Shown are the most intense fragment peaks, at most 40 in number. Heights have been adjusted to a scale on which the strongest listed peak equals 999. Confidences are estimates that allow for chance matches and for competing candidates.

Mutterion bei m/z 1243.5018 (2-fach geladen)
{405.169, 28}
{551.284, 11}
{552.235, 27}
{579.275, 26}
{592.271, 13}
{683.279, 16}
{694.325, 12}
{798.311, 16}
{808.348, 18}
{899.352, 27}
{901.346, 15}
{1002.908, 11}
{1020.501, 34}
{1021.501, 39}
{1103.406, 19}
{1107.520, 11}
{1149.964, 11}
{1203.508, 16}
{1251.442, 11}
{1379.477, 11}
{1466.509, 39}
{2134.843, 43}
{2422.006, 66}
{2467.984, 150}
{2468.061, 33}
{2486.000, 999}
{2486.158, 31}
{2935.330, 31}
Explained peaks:
2486.000 precursor
2134.843 y18
1466.509 y12
1021.501 b9 M+1
1020.501 b9
405.169 y3
552.235 y4
899.352 y7
579.275 b5
1103.406 y9
808.348 b7
683.279 y5
798.311 y6
1107.520 b10
1379.477 y11
Sequence: TSYNLNDVLSEM[Oxidation]GM[Oxidation]TDMFDDR
Match probability: 99%
Chemical formula: C101H156N26O41S3 | Precursor error: -7.8 ppm | Cleavages seen: 11 of 20 | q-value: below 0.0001 | Protein match: Thyroxine-binding globulin (LOC116057263, A0A8D0AXP5)

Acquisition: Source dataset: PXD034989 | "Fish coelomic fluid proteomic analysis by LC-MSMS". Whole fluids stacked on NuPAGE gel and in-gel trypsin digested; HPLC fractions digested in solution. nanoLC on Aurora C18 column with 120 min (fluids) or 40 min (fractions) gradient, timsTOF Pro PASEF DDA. Proteins were digested with trypsin. What were the spectra measured on? timsTOF Pro.